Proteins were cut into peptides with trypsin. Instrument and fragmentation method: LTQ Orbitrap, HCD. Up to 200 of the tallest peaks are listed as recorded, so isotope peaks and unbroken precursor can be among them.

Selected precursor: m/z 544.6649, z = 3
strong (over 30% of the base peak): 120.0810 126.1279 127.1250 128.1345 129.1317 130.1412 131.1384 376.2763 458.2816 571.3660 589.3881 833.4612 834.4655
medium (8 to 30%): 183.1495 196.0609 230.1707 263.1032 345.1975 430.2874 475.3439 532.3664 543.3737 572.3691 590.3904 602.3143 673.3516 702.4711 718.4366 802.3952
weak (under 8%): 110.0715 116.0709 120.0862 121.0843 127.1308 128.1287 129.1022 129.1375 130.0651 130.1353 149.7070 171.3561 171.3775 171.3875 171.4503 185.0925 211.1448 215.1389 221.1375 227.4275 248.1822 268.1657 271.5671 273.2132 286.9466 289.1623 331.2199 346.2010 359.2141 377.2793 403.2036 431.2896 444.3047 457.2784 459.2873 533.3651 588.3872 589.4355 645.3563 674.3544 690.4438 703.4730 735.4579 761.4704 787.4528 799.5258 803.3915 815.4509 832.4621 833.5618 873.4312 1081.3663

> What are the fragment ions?
y1 376.2763, y2 475.3439, y3 532.3664, y4 589.3881, y5 702.4711, y6 799.5258, b1 345.1975, b2 458.2816, b3 571.3660, b4 718.4366, b5 833.4612, b5-H2O 815.4509, a2 430.2874, a4 690.4438, int(PL-CO) 183.1495, int(PL) 211.1448, int(FD) 263.1032, int(PLG) 268.1657, Imm-F 120.0810, intact tag 230.1707, tag reporter 126.1279, tag reporter 127.1250, tag reporter 127.1308, tag reporter 128.1287, tag reporter 128.1345, tag reporter 129.1317, tag reporter 129.1375, tag reporter 130.1353, tag reporter 130.1412, tag reporter 131.1384, Imm-F 13C 121.0843, b1 13C 346.2010, y1 13C 377.2793, a2 13C 431.2896, b2 13C 459.2873, y3 13C 533.3651, b3 13C 572.3691, y4 13C 590.3904, y5 13C 703.4730, b5 13C 834.4655

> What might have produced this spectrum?
* [+229.1629]-DLLFDPLGGVK[+229.1629], 0.99

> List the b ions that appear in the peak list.
b1, b2, b3, b4 and b5.

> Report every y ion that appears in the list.
y1, y2, y3, y4, y5 and y6.